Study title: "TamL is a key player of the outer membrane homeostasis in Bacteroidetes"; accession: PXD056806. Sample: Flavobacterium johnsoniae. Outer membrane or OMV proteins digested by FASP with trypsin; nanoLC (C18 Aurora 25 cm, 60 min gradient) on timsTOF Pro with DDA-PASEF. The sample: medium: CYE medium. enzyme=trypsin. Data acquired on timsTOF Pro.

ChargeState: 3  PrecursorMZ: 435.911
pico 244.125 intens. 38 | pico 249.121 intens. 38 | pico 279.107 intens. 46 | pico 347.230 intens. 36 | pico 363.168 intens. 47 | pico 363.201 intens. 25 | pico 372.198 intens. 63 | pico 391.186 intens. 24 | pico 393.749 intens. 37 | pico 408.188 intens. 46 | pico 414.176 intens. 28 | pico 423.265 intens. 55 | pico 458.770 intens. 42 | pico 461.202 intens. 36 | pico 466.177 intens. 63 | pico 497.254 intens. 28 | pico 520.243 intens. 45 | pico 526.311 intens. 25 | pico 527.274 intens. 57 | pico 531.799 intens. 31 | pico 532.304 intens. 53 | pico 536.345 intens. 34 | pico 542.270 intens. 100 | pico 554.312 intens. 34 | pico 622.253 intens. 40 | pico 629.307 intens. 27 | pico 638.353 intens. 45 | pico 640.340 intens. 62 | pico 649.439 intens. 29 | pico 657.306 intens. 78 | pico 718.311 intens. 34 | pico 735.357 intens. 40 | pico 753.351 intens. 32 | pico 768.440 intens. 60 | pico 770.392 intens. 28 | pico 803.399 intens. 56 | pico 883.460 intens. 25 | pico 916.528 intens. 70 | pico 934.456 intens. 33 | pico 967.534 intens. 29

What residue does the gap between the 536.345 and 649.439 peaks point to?
The distance between the peaks is 113.094, which fits the residue mass of leucine or isoleucine (L/I), 113.084.

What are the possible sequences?
DKFEHLLYLK - 99%

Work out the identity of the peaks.
657.306,b5
423.265,y3
520.243,b4
244.125,b2
393.749,y6^2+
536.345,y4
753.351,b6-NH3
531.799,y8^2+
649.439,y5
414.176,int(FEH)
770.392,b6
629.307,a5
363.201,a3
883.460,b7

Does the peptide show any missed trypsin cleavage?
The sequence shows 1: after K2.